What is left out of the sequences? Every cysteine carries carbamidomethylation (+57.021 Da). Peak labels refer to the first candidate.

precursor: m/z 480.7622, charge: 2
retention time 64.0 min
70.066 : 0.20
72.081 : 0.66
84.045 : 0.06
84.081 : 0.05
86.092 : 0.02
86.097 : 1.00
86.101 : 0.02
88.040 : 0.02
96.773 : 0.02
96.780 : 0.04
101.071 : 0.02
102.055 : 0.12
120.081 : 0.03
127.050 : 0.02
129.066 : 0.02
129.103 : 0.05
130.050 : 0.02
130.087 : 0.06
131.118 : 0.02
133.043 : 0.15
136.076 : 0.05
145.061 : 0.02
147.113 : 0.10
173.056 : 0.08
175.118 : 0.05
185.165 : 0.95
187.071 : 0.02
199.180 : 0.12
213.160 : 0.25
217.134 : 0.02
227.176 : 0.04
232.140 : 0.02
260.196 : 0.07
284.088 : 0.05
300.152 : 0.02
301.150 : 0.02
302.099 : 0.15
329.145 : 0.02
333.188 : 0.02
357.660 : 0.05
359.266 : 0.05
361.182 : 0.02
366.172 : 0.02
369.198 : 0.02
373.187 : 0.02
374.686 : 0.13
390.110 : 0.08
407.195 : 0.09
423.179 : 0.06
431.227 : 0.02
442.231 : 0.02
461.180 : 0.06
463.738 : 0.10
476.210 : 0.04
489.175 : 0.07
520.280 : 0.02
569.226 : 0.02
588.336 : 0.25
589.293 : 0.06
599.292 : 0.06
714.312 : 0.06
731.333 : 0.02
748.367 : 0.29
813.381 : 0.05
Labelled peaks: y1 (147.113); y2 (260.196); y3 (359.266); y6 (588.336); y7 (748.367); y7(2+) (374.686); y8(2+) (431.227); b2 (213.160); b3 (373.187); y1-H2O (129.103); y1-NH3 (130.087); y7-NH3 (731.333); y7-NH3(2+) (366.172); a2 (185.165); internal-GD-CO (145.061); internal-GD (173.056); internal-GGDV (329.145); internal-CGGD (390.110); immonium V (72.081); immonium K-NH3 (84.081); immonium L/I (86.097); immonium D (88.040); immonium C(cam) (133.043)
Candidate peptides:
1. VLCGGDVLK (0.99)
Modified residues: only the fixed ones | Mass error: -1.2 ppm | Matched intensity: 69% | Backbone bonds with an ion: 6 of 8 | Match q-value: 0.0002 | Source protein: Betaine aldehyde dehydrogenase (betB, Q7AH91) | Organism: Escherichia coli | Observed mass: 959.510 Da

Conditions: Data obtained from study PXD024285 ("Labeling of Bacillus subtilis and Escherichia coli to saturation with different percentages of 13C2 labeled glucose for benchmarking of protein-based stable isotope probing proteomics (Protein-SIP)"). Species in the dataset: Escherichia coli and Bacillus subtilis subsp. subtilis 6051-HGW. The enzyme used for digestion was trypsin. Fragment spectra were generated by HCD and measured on Q Exactive Plus.